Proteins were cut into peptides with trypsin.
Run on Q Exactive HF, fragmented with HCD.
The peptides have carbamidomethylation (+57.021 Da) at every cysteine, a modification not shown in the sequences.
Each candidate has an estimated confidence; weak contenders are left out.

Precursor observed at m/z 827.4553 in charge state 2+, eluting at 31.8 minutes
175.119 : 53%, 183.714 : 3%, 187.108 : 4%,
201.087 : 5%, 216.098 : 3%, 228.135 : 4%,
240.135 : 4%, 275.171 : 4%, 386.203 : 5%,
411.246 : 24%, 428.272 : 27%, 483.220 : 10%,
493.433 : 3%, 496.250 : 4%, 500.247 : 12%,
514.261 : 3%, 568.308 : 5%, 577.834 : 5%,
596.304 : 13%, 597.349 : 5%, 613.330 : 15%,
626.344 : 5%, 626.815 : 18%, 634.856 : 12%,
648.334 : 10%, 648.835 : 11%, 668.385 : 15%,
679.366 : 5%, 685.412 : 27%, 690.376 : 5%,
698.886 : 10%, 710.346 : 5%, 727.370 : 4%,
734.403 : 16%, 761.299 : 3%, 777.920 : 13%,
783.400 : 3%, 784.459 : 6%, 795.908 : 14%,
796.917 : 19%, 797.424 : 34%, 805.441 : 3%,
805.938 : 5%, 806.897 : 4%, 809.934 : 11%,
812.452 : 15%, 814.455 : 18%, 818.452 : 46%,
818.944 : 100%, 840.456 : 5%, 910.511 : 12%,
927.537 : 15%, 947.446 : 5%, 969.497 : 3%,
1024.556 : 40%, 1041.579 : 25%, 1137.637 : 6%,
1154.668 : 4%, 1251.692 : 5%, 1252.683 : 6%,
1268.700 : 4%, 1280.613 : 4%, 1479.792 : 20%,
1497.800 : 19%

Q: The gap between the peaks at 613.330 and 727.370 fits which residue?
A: Taking the difference yields 114.040, in agreement with asparagine (N), residue mass 114.043.

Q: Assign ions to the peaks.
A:
| m/z | ion |
|---|---|
| 175.119 | y1 |
| 428.272 | y3 |
| 685.412 | y6 |
| 814.455 | y7 |
| 927.537 | y8 |
| 1041.579 | y9 |
| 1154.668 | y10 |
| 577.834 | y10++ |
| 1268.700 | y11 |
| 634.856 | y11++ |
| 698.886 | y12++ |
| 734.403 | y13++ |
| 777.920 | y14++ |
| 187.108 | b2 |
| 386.203 | b4 |
| 500.247 | b5 |
| 613.330 | b6 |
| 727.370 | b7 |
| 840.456 | b8 |
| 969.497 | b9 |
| 1479.792 | b14 |
| 411.246 | y3-NH3 |
| 597.349 | y5-NH3 |
| 668.385 | y6-NH3 |
| 797.424 | y7-NH3 |
| 910.511 | y8-NH3 |
| 1024.556 | y9-NH3 |
| 1137.637 | y10-NH3 |
| 626.344 | y11-NH3++ |
| 690.376 | y12-NH3++ |
| 240.135 | b3-H2O |
| 483.220 | b5-NH3 |
| 596.304 | b6-NH3 |
| 710.346 | b7-NH3 |
| 818.452 | parent-H2O++ |
| 818.944 | parent-NH3++ |
| 201.087 | internal EA |
| 228.135 | internal NI |

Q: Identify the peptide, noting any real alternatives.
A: VSAQNINIEASVPRR - 99%

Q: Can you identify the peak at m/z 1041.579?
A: The peak at m/z 1041.579 belongs to y9, i.e. the last 9 residues (NIEASVPRR), charge 1+.

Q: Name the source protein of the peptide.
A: Phycobilisome rod-core linker polypeptide CpcG (cpcG, P73093), residues 235 to 249.

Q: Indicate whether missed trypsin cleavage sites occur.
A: Yes: after R14 (1 in all).

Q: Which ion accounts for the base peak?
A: It is parent-NH3++ at m/z 818.944: the whole peptide after loss of ammonia.